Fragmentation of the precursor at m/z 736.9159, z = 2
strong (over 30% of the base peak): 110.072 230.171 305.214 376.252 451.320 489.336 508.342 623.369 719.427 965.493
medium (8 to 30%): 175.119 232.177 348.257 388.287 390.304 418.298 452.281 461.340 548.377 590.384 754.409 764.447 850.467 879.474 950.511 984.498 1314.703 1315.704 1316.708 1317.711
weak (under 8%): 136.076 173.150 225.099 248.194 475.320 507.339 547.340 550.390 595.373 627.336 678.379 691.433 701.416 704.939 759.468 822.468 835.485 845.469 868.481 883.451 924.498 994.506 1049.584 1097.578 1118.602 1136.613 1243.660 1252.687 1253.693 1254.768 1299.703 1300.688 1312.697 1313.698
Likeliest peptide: [TMTpro]-AITEMN[Deamidated]GK[TMTpro] 99%
Molecular formula: C51[13C]14H111N11[15N]4O20S
Theoretical neutral mass: 1471.8202 Da
Intensity explained: 54%
Bonds covered: 7 of 7
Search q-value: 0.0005
Observed mass: 1471.817 Da
Assigned peaks: 305.214 whole tag, 348.257 a1, 376.252 b1, 451.320 y1, 461.340 a2, 489.336 b2, 508.342 y2, 590.384 b3, 623.369 y3, 691.433 a4, 701.416 b4-H2O, 719.427 b4, 754.409 y4, 822.468 a5, 850.467 b5, 883.451 y5, 965.493 b6, 984.498 y6, 1097.578 y7

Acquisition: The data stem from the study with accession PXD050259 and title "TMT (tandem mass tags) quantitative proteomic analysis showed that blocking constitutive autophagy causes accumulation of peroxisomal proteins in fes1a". Sample: Arabidopsis thaliana. Sample details: material: seedlings; medium: MS solid medium. Proteolysis: trypsin. Recorded with HCD fragmentation (instrument: Q Exactive HF).